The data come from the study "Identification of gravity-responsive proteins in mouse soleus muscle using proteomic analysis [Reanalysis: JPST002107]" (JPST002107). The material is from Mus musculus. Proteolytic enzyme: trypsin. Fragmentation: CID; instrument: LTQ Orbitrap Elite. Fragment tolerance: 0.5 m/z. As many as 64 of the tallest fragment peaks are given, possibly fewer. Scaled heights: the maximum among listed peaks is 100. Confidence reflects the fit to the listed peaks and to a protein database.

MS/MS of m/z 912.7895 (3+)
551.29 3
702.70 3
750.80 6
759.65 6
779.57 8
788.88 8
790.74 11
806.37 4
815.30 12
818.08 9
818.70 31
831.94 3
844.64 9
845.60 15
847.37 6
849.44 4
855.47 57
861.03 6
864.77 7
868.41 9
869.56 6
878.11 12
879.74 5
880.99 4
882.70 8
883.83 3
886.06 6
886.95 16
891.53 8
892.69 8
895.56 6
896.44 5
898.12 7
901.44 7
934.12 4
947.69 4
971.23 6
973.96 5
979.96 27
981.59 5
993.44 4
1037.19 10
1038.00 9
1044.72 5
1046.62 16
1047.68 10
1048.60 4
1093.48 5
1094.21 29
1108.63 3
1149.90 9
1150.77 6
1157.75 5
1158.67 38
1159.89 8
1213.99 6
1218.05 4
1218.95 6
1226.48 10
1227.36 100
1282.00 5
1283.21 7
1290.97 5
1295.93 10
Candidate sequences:
1. (cam)-VQHELDEAEERADIAESQVNKLR (0.65)
2. VQH(cam)ELDEAEERADIAESQVNKLR (0.10)
3. VQHE(cam)LDEAEERADIAESQVNKLR (0.05)
Ion assignments (first sequence): 844.64: y7, 1044.72: y9, 1157.75: y10, 815.30: y14^2, 979.96: y17^2, 1037.19: y18^2, 1226.48: y21^2, 818.08: y21^3, 551.29: b4, 779.57: b6, 1108.63: b9, 790.74: b13^2, 891.53: b7-NH3